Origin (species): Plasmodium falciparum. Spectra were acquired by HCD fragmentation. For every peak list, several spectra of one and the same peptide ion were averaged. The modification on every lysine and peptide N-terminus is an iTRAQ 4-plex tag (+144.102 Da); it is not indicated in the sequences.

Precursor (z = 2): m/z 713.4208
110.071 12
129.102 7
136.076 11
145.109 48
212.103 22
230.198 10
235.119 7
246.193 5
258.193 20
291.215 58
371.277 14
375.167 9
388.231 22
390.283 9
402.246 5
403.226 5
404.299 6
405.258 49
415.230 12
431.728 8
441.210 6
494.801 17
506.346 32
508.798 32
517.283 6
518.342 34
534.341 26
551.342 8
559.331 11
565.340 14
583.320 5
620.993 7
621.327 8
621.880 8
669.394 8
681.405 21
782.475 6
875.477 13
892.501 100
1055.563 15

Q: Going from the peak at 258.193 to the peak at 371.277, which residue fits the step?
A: Gap 113.084: leucine or isoleucine (L/I), residue mass 113.084.

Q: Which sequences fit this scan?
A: IIYPNYLNK (almost certain, 99%)

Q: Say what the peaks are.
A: y6 = 892.50, y1 = 291.22, y2 = 405.26, cleaved tag = 145.11, y3 = 518.34, a3 = 506.35, b3 = 534.34, y2-NH3 = 388.23, int. PN = 212.10, y4 = 681.41, b1 = 258.19, y7 = 1055.56, b2 = 371.28, y6-NH3 = 875.48, immonium Y = 136.08, a1 = 230.20, int. YPN = 375.17